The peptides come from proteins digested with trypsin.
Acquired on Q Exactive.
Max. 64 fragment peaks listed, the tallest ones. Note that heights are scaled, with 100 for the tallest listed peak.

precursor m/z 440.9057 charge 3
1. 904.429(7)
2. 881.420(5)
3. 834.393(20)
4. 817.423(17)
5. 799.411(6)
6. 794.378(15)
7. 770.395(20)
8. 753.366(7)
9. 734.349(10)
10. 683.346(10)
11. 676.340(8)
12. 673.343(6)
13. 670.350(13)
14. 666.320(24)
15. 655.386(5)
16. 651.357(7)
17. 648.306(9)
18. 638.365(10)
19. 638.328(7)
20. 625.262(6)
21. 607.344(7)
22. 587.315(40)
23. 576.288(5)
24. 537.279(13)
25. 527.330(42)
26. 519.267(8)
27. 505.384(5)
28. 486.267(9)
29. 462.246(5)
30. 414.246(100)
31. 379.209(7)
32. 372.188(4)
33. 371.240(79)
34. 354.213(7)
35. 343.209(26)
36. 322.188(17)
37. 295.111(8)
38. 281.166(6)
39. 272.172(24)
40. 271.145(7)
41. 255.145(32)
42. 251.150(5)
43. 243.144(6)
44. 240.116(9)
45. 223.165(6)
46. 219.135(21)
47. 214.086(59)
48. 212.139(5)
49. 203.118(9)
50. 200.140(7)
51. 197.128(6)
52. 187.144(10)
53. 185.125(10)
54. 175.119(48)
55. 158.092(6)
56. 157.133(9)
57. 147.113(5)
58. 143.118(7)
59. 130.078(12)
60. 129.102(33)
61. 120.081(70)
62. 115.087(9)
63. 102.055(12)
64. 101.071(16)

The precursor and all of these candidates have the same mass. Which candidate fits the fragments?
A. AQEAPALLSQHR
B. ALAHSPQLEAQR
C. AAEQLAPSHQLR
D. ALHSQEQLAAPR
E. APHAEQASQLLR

Choice D, ALHSQEQLAAPR.

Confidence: 0.99
Matched peaks: Q immonium 101.071 | E immonium 102.055 | a2 157.133 | y1-NH3 158.092 | y1 175.119 | y2-NH3 255.145 | y2 272.172 | b3 322.188 | y3 343.209 | y4 414.246 | b5-H2O 519.267 | y5 527.330 | b5 537.279 | a6 638.328 | y6-NH3 638.365 | b6-H2O 648.306 | y6 655.386 | b6 666.320 | b7 794.378